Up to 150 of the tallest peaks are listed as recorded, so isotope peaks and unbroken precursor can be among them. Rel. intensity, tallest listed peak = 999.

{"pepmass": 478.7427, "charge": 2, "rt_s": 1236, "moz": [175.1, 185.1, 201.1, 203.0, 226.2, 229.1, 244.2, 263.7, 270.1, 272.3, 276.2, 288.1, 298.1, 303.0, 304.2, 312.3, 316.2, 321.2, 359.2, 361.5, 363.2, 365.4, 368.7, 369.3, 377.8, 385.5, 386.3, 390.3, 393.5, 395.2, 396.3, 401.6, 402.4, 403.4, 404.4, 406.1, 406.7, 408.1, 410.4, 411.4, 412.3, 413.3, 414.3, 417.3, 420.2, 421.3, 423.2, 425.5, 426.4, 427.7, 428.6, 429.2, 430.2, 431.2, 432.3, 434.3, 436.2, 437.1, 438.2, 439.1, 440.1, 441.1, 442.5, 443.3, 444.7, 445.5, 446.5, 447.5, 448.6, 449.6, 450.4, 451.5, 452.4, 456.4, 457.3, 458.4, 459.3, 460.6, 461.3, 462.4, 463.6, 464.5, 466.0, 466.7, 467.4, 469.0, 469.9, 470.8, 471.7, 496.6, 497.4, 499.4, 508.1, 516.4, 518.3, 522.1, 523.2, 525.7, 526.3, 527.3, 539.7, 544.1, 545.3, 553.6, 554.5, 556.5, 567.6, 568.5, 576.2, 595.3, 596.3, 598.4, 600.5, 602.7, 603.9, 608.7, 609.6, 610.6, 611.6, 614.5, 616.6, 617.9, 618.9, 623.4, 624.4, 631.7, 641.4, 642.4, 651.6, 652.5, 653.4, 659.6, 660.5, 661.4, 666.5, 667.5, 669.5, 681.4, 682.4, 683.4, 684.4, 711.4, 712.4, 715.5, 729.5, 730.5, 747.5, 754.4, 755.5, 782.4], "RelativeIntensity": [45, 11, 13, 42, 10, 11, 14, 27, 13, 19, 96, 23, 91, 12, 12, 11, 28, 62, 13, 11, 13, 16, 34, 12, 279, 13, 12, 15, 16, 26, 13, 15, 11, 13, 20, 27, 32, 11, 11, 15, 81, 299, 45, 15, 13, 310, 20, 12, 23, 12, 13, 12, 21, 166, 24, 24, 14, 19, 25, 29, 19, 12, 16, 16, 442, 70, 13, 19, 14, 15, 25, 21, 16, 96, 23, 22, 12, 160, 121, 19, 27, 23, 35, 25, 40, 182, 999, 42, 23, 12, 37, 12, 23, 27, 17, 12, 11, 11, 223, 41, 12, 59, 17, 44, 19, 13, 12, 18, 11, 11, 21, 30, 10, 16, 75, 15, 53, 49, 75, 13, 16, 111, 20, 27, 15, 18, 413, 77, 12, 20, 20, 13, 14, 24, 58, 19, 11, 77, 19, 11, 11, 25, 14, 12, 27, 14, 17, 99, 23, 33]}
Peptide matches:
1) DSLDIHTR (0.99)
Molecular formula: C39H65N13O15 | Precursor error: -1.5 ppm | Intensity explained: 49% | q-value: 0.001 | Order taken from the database: none
Matched peaks:
469.9  precursor-H2O^2
641.4  y5
421.3  y7^2
413.3  y3
377.8  y6^2
526.3  y4
431.2  b4
754.4  y6
276.2  y2
298.1  b3-H2O
412.3  y7-H2O^2
681.4  b6
642.4  y5+i
414.3  y3+i
203.0  b2
527.3  y4+i
782.4  b7
316.2  b3
623.4  y5-H2O
395.2  y3-H2O
432.3  b4+i
288.1  a3
755.5  y6+i
682.4  b6+i

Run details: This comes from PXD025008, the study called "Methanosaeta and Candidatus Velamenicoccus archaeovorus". Experimental condition: run type: fraction series; organism: Methanosaeta and Candidatus Velamenicoccus archaeovorus (enrichment culture); material: cells; medium: methanogenic medium with limonene as carbon source; fraction: gel slice 10. The digesting enzyme was trypsin. Instrument: LTQ Orbitrap Velos (fragmentation by CID). Fragment m/z values are accurate only to about 0.5.